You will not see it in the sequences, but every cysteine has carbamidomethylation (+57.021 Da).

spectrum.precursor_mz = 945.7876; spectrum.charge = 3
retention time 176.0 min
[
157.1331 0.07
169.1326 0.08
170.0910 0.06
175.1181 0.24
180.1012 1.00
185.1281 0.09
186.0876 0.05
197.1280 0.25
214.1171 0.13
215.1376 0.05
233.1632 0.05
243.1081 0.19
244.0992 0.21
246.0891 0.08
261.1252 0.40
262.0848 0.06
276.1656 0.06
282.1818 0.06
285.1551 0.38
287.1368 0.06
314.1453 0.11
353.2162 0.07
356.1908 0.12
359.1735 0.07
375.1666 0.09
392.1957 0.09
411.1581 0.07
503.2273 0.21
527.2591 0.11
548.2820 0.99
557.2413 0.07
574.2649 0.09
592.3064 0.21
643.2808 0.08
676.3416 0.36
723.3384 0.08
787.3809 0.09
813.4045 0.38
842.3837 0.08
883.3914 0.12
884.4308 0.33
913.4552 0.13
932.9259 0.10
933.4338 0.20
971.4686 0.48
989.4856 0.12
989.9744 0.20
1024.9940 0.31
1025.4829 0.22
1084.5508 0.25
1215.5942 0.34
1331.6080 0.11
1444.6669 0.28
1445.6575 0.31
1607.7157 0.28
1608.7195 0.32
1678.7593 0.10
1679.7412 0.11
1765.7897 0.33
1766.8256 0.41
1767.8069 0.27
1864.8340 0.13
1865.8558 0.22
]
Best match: LM(+15.99)NQANVAIVSAYNDMLSAHQPFER - 99%
PTMs: oxidation on M2
Theoretical neutral mass: 2834.3480 Da
Mass error: -2.5 ppm
Explained intensity: 64%
Backbone bonds with an ion: 19 of 24
Protein match: Phosphogluconate dehydratase (edd, P31961)
Measured neutral mass: 2834.341 Da
Stretches of unproven order: L1-M2, N6-V7, N14-D15, P22-E24
Assignments: y4+ 548.2820 | y8+ 971.4686 | b2+ 261.1252 | y6+ 813.4045 | internal ANV 285.1551 | y5+ 676.3416 | y10+ 1215.5942 | y7+ 884.4308 | y15+ 1765.7897 | y13+ 13C 1608.7195 | y18++ 1024.9940 | y12+ 1444.6669 | y13+ 1607.7157 | b2-CH4SO+ 197.1280 | y9+ 1084.5508 | y1+ 175.1181 | b4+ 503.2273 | y16++ 13C 933.4338 | internal NQ 243.1081 | y16+ 1864.8340 | internal NV 214.1171 | y15++ 883.3914 | y17++ 989.4856 | internal ANVA 356.1908 | internal NQA 314.1453 | y16++ 932.9259 | y14+ 1678.7593 | b7+ 787.3809 | internal AI 185.1281 | b5+ 574.2649 | b3+ 375.1666 | b5-NH3+ 557.2413 | internal AI-CO 157.1331 | internal M(+15.99)N 262.0848 | y2-NH3+ 287.1368 | internal AN 186.0876

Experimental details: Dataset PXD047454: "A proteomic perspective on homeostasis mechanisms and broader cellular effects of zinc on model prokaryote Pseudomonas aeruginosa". Taxonomy: Pseudomonas aeruginosa PAO1. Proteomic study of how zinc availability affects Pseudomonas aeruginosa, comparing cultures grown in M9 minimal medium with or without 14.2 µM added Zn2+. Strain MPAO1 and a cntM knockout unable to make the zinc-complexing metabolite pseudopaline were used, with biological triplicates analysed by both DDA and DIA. Conditions of this sample: material: cells; medium: M9 minimal medium; time: 16 h (mid-log phase). Protease used: trypsin. Analysis was carried out on Q Exactive.